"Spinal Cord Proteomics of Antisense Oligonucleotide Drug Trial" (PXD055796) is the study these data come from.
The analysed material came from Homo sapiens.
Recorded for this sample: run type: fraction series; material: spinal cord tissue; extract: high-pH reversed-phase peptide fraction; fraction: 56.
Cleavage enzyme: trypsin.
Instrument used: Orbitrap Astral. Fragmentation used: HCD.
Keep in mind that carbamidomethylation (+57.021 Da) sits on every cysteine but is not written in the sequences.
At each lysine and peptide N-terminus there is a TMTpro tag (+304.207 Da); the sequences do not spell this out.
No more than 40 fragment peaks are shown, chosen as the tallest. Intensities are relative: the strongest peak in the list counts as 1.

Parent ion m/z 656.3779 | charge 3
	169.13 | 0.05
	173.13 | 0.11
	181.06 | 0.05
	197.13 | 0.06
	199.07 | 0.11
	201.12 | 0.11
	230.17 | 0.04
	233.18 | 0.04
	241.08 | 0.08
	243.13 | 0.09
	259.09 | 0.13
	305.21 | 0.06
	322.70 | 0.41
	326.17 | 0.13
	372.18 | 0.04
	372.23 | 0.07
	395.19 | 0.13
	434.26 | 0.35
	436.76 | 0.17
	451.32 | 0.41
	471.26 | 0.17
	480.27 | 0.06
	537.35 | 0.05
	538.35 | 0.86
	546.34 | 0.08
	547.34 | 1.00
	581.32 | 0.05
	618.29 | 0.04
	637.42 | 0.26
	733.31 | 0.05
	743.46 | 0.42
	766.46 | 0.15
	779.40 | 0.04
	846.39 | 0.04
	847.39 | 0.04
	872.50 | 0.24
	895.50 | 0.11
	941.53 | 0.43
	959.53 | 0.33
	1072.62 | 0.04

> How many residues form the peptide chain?
Length: 12 residues.

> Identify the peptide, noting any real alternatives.
EIPVESIEEVSK [0.99]

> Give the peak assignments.
internal PV-CO at 169.13 | internal SI-CO at 173.13 | internal PV at 197.13 | internal SI at 201.12 | internal EE-H2O at 241.08 | internal IE at 243.13 | internal EE at 259.09 | tag ion at 305.21 | internal PVE at 326.17 | internal IEE at 372.18 | b(1) at 434.26 | y(1) at 451.32 | y(2) at 538.35 | b(2) at 547.34 | y(3) at 637.42 | b(4) at 743.46 | y(4) at 766.46 | b(5) at 872.50 | y(5) at 895.50 | b(6)-H2O at 941.53 | b(6) at 959.53 | b(7) at 1072.62

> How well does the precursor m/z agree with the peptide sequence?
m/z calculated: 656.3779. Resulting error: 0.0 ppm.

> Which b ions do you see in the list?
b1, b2, b4, b5, b6 and b7.

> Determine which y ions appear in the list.
y1, y2, y3, y4 and y5.